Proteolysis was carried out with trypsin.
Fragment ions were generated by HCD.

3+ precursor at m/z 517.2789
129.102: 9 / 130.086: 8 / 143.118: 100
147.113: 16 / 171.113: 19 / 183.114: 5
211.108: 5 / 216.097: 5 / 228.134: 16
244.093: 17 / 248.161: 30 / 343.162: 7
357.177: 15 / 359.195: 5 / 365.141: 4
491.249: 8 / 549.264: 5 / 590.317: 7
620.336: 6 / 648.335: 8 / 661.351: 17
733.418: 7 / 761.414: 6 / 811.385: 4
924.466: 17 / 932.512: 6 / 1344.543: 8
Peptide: GLLNEVLQAVNETK, carrying a sodium ion in place of a proton (+21.982 Da) at an undetermined site - fairly high, 90%
Source protein: GTP pyrophosphokinase (relA, O54408) | Position in protein: 670-683 | Neutral mass: 1548.815 Da
Interpreted peaks: 129.102 [y1-H2O], 130.086 [y1-NH3], 143.118 [a2], 147.113 [y1], 171.113 [b2], 216.097 [int. NE-CO], 228.134 [int. LN], 244.093 [int. NE], 248.161 [y2], 343.162 [int. VNE], 359.195 [y3-H2O], 365.141 [int. NE[+21.9819]V], 491.249 [y4], 549.264 [b5], 590.317 [y5], 620.336 [a6], 648.335 [b6], 661.351 [y6], 733.418 [a7], 761.414 [b7]